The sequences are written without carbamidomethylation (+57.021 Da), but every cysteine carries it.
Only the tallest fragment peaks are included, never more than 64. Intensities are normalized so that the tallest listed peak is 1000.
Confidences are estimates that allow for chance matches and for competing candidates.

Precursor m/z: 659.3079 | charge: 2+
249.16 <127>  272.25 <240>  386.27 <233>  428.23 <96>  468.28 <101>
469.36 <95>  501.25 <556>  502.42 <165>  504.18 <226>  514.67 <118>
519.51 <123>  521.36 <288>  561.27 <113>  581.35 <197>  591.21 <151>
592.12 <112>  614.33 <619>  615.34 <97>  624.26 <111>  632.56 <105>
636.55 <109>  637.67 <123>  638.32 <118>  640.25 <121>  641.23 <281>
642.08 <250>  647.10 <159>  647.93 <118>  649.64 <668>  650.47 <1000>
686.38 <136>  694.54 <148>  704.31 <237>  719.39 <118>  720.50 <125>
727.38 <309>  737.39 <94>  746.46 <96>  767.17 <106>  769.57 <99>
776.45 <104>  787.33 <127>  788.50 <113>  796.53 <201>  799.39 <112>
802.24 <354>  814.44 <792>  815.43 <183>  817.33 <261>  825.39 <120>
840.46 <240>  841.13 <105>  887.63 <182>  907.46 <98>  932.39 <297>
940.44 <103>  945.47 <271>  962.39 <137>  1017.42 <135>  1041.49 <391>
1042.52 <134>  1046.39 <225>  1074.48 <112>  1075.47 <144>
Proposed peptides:
1. GEDAMSLLDNPR, 99%
Modified residues: none; Formula: C53H88N16O21S; Backbone bonds with an ion: 7 of 11; Precursor neutral mass: 1316.601 Da
Peaks accounted for:
249.16 <127>[?]  272.25 <240>[y2+]  386.27 <233>[y3+]  428.23 <96>[?]  468.28 <101>[?]
469.36 <95>[?]  501.25 <556>[y4+]  502.42 <165>[y4+ isotope]  504.18 <226>[b5+]  514.67 <118>[?]
519.51 <123>[?]  521.36 <288>[?]  561.27 <113>[?]  581.35 <197>[?]  591.21 <151>[b6+]
592.12 <112>[?]  614.33 <619>[y5+]  615.34 <97>[y5+ isotope]  624.26 <111>[?]  632.56 <105>[?]
636.55 <109>[?]  637.67 <123>[?]  638.32 <118>[?]  640.25 <121>[?]  641.23 <281>[?]
642.08 <250>[?]  647.10 <159>[?]  647.93 <118>[?]  649.64 <668>[?]  650.47 <1000>[parent-H2O++]
686.38 <136>[b7-H2O+]  694.54 <148>[?]  704.31 <237>[b7+]  719.39 <118>[?]  720.50 <125>[?]
727.38 <309>[y6+]  737.39 <94>[?]  746.46 <96>[?]  767.17 <106>[?]  769.57 <99>[?]
776.45 <104>[?]  787.33 <127>[?]  788.50 <113>[?]  796.53 <201>[?]  799.39 <112>[b8-H2O+]
802.24 <354>[?]  814.44 <792>[y7+]  815.43 <183>[y7+ isotope]  817.33 <261>[b8+]  825.39 <120>[?]
840.46 <240>[?]  841.13 <105>[?]  887.63 <182>[?]  907.46 <98>[?]  932.39 <297>[b9+]
940.44 <103>[?]  945.47 <271>[y8+]  962.39 <137>[?]  1017.42 <135>[?]  1041.49 <391>[?]
1042.52 <134>[?]  1046.39 <225>[b10+]  1074.48 <112>[?]  1075.47 <144>[?]

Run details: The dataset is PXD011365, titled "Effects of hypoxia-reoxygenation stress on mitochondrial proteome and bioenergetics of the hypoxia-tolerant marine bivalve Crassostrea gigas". The sample originates from Magallana gigas. Recorded for this sample: material: gill mitochondria; extract: phosphoprotein-enriched mitochondrial proteins. The peptides come from proteins digested with trypsin. Expect fragment mass errors of up to 0.5 m/z.